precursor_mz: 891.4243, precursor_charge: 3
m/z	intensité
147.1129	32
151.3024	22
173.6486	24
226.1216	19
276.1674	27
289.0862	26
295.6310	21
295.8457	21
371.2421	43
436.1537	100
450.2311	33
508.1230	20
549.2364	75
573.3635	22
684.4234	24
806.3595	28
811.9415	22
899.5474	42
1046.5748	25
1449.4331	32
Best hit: [+42.0106]-MDFLLSGMAAC[+57.0215]GAC[+57.0215]VFTNPLEVVK (prob. 90%)
Monoisotopic mass: 2671.2518 Da; Mass error: -0.3 ppm; Share of listed intensity explained: 47%; Bonds covered: 7 of 23; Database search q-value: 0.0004; From protein: Solute carrier family 25 member 35 (Slc25a35, G3GY50); Organism: Cricetulus griseus; Measured neutral mass: 2671.251 Da; Order not fixed by the main ion series: M1-D2, L5-G7, M8-V15, F16-N18, P19-V23
Peak labels: 147.1129 = y1, 684.4234 = y6, 1046.5748 = y9, 289.0862 = b2, 436.1537 = b3, 549.2364 = b4, 806.3595 = b7

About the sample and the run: The biological material was derived from Cricetulus griseus. Sample conditions: strain: CHO cells; material: cells; extract: membrane fraction. The digestion used trypsin. Instrument | Q Exactive HF. Peaks come from MaxQuant's processed lists, in which most multiply charged fragments are given as 1+.